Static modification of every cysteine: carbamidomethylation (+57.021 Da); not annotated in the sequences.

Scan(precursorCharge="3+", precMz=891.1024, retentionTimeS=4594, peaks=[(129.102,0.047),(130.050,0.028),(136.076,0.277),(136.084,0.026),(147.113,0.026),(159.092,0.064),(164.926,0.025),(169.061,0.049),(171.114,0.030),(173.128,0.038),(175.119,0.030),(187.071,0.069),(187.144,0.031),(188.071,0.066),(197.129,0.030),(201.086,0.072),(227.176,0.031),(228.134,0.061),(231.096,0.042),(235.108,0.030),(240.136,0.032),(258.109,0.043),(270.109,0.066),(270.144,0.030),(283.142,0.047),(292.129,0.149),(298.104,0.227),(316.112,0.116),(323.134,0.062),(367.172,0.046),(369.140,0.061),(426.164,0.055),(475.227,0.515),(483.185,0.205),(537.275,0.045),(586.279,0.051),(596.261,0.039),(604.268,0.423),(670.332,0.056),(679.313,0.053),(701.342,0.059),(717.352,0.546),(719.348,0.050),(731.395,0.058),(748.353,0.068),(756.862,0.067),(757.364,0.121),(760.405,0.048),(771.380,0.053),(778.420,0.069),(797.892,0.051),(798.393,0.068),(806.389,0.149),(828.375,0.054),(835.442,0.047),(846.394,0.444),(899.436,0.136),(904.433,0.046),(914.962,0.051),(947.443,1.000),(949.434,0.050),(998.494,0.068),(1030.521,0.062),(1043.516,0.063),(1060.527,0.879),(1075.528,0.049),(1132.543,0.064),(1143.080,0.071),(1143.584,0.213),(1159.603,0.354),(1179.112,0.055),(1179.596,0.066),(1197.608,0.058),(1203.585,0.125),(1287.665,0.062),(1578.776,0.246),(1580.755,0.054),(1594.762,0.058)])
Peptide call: EGEAGGITQHIGAYQVLTELEGNER
Match probability: 0.99
Lower-ranked matches: -
Modified residues: none
Precursor error: -1.2 ppm
Matched intensity: 73%
Backbone bonds with an ion: 14 of 24
Precursor neutral mass: 2670.285 Da
Interpreted peaks:
m/z 947.443: y8
m/z 1060.527: y9
m/z 717.352: y6
m/z 475.227: y4
m/z 846.394: y7
m/z 604.268: y5
m/z 1159.603: y10
m/z 136.076: Imm-Y
m/z 1578.776: y14
m/z 298.104: b3-H2O
m/z 483.185: b6-H2O
m/z 292.129: internal YQ
m/z 806.389: b16++
m/z 1203.585: b13-H2O
m/z 757.364: b15++ iso1
m/z 316.112: b3
m/z 201.086: internal EA
m/z 1143.080: y21++
m/z 187.071: b2
m/z 756.862: b15++
m/z 1132.543: b12-H2O
m/z 1287.665: y11
m/z 228.134: internal QV
m/z 369.140: b4-H2O
m/z 1594.762: b16-NH3
m/z 426.164: b5-H2O
m/z 914.962: y16++
m/z 169.061: b2-H2O
m/z 367.172: internal TQH
m/z 258.109: internal GEA
m/z 231.096: internal TE
m/z 175.119: y1
m/z 235.108: internal AY
m/z 171.114: internal GI

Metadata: Cleaved with trypsin. These are HCD spectra acquired on Q Exactive.